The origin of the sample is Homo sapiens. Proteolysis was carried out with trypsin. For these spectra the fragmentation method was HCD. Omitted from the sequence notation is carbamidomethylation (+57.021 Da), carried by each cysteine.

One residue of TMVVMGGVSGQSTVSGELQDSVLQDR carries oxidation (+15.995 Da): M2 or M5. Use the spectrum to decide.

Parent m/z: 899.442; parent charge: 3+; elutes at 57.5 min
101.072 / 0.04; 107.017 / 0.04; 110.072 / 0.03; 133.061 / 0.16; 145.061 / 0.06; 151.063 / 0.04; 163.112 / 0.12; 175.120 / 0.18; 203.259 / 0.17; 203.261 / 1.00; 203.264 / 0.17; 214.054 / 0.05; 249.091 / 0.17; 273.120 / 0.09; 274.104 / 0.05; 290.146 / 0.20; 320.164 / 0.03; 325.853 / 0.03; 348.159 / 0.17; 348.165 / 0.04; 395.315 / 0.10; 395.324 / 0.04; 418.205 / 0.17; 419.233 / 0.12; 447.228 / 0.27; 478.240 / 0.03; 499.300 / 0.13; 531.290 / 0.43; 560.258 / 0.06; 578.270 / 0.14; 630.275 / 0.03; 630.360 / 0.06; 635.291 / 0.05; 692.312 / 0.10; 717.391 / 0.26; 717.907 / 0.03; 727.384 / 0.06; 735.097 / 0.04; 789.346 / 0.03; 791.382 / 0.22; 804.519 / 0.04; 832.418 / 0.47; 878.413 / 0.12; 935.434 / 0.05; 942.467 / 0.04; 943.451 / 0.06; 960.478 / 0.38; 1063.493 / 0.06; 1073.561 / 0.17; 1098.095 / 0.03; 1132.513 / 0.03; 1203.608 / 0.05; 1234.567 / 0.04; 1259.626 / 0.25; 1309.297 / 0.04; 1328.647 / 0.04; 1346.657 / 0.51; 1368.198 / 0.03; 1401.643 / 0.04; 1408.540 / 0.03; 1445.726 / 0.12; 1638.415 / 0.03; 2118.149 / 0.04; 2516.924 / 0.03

It is M2, and not M5, that fits b2+ at 249.091, b3+ at 348.159 and b4+ at 447.228. M2 carries the modification: TM(ox)VVMGGVSGQSTVSGELQDSVLQDR.

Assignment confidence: near certain
Identified fragments:
y1+	175.120
y2+	290.146
y3+	418.205
y4+	531.290
y5+	630.360
y6+	717.391
y7+	832.418
y8+	960.478
y9+	1073.561
y11+	1259.626
y12+	1346.657
y13+	1445.726
b2+	249.091
b3+	348.159
b4+	447.228
b5+	578.270
b6+	635.291
b7+	692.312
b8+	791.382
b9+	878.413
b10+	935.434
b11+	1063.493
y2-NH3+	273.120
y8-H2O+	942.467
y8-NH3+	943.451
y12-H2O+	1328.647
b5-H2O+	560.258
b8-CH4SO+	727.384
b12-H2O+	1132.513
a3+	320.164
a4+	419.233
SG internal	145.061
SGE internal	274.104
immonium Q	101.072